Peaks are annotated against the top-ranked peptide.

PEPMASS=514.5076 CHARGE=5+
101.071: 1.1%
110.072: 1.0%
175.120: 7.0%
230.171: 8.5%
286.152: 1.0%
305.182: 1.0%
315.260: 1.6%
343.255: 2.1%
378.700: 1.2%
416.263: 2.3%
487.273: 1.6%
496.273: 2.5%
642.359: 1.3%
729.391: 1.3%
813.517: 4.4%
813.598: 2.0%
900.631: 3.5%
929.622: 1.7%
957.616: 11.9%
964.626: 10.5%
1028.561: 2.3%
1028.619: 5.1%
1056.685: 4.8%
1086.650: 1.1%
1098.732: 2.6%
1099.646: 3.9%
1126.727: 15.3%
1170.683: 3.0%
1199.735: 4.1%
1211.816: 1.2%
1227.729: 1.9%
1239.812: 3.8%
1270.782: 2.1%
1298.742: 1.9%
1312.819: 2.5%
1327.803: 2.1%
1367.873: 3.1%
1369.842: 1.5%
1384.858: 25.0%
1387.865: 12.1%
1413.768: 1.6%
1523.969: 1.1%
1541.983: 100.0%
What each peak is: 175.120 [y(1)]; 813.517 [y(5)]; 1099.646 [y(8)]; 1170.683 [y(9)]; 1298.742 [y(11)]; 1413.768 [y(12)]; 487.273 [b(3)]; 957.616 [b(5)]; 1056.685 [b(6)]; 1270.782 [b(8)]; 1327.803 [b(9)]; 929.622 [a(5)]; 101.071 [Imm-Q]; 230.171 [intact tag]
Putative peptide: (+229.16)-AGELK(+229.16)VVN(+0.98)GAAASQPPSK(+229.16)R [confident, 99%]
Calculated monoisotopic mass: 2567.5004 Da
Mass error: +0.5 ppm
Share of listed intensity explained: 21%
Cleavages seen: 10 of 18
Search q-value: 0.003
Protein: Splicing factor 3B subunit 1 (SF3B1, O75533)
Residues: 178-196
Organism: Homo sapiens
Measured neutral mass: 2567.502 Da
Stretches of unproven order: A1-E3, L4-K5, A12-Q14, P15-K18

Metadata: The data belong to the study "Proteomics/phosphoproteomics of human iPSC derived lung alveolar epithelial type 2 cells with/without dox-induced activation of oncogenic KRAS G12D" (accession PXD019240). Organism: Homo sapiens. Recorded for this sample: strain: iPSC line with NKX2-1 GFP and SFTPC tdTomato reporters; material: iPSC-derived alveolar epithelial type 2 cells; genotype: doxycycline-inducible KRAS G12D in AAVS1; extract: whole proteome; tmt mix: doxycycline vs vehicle. The proteins underwent trypsin digestion. Instrument for these spectra: Q Exactive HF-X. Fragment m/z values are singly charged equivalents where a charge could be assigned, and as recorded otherwise.